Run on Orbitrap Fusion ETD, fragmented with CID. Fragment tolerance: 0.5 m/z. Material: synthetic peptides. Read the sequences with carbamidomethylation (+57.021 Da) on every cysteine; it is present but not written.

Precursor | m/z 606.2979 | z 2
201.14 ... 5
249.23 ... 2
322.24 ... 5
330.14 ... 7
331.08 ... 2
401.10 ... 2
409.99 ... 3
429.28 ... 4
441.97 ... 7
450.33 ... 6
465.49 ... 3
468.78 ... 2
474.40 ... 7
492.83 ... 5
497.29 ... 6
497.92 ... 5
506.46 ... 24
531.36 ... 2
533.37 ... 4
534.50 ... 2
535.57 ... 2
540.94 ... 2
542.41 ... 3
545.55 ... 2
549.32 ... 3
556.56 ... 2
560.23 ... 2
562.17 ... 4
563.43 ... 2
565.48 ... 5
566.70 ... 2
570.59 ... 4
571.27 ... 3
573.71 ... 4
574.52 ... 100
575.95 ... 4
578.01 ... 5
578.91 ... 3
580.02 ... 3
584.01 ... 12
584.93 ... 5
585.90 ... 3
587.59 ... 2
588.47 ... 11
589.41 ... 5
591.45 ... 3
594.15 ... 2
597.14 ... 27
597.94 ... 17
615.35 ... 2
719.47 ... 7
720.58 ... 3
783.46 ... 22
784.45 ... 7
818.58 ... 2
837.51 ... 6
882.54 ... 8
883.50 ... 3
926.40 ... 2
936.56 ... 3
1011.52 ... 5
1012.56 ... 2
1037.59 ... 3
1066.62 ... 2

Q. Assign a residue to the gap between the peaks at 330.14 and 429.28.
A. They sit 99.14 apart, and that matches valine (V) (residue mass 99.07).

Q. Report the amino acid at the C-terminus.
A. R (arginine).

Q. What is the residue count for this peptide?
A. The peptide is 9 residues long.

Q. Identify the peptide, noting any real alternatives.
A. AEEVWM(+15.99)KFR (confident)

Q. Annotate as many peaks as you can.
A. [(322.24, "y2"), (450.33, "y3"), (783.46, "y5"), (882.54, "y6"), (1011.52, "y7"), (506.46, "y7^2"), (201.14, "b2"), (330.14, "b3"), (429.28, "b4"), (615.35, "b5"), (1037.59, "b8"), (597.14, "prec-18^2"), (784.45, "y5 M+1"), (883.50, "y6 M+1"), (1012.56, "y7 M+1")]